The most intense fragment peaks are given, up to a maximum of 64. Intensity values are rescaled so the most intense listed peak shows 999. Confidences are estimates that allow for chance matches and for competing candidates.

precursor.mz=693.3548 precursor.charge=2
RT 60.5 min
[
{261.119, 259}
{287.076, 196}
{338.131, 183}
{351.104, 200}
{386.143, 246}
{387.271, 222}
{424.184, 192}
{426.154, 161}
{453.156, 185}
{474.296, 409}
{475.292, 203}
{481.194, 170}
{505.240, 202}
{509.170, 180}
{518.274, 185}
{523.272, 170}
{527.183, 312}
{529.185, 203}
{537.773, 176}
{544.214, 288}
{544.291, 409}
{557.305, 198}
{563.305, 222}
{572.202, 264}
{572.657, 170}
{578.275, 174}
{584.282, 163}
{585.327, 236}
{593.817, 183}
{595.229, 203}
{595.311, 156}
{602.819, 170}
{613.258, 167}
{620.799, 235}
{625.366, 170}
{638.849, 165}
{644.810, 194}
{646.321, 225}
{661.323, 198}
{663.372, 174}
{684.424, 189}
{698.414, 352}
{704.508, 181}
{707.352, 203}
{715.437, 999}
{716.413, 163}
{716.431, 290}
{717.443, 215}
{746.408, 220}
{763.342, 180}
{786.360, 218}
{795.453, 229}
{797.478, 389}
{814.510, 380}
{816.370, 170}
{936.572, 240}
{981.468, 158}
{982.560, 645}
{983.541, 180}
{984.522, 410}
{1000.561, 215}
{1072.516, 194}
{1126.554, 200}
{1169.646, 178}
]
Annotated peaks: b3-H2O 287.08 | b4-H2O 386.14 | y3 387.27 | y4 474.30 | a6 544.21 | b6 572.20 | y5-NH3 585.33 | y6-NH3 698.41 | y6 715.44 | y7-NH3 797.48 | y7 814.51 | y9 982.56
Leading candidate: GC[+57.0215]SVGE[-18.0106]VLQSVLR
Match confidence: 0.70
Next best: GC[+57.0215]S[-18.0106]VGEVLQSVLR, 0.20
The fragments leave the site open.

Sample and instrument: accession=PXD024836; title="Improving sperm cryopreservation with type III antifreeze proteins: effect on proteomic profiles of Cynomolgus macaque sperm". Conditions of this sample: organism: Macaca fascicularis; material: sperm. Cleaved with trypsin. Note that the instrument was timsTOF Pro.